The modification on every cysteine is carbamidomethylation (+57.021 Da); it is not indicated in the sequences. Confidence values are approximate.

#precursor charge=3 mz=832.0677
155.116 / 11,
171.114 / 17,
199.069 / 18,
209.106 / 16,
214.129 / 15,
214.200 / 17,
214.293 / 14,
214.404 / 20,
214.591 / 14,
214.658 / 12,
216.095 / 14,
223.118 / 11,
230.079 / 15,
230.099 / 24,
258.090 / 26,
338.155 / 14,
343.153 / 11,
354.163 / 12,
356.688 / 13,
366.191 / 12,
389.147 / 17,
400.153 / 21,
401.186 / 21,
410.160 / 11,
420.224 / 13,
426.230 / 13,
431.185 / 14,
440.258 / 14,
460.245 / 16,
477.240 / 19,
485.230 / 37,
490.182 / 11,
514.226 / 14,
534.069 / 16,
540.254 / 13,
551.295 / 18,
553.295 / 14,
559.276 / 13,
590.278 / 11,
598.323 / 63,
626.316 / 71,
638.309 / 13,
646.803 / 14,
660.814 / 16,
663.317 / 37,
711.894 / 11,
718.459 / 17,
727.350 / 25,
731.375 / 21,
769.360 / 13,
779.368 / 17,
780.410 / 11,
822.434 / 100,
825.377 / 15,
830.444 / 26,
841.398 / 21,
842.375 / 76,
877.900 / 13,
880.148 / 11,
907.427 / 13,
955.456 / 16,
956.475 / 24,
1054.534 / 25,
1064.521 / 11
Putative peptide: KIDNLM(ox)VEELDGSKNEWGWSK
How sure: 90%
Next best: -
Precursor error: -1.3 ppm
Bond coverage: 5 of 20
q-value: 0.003
From protein: Enolase (ENO, Q8IJN7)
Location: 89-109
Organism: Plasmodium falciparum
Order taken from the database: K1-M6, E8-E16, W19-K21
Peak annotations: 663.32 = y5, 830.44 = b7, 731.38 = b6, 477.24 = y4, 420.22 = y3, 907.43 = b16-H2O++, 366.19 = b6++

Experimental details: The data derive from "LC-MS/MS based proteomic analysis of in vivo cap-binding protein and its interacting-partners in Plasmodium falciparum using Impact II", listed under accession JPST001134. The origin of the sample is Plasmodium falciparum 3D7. Sample details: strain: 3D7. Digest: trypsin. The instrument used was impact II.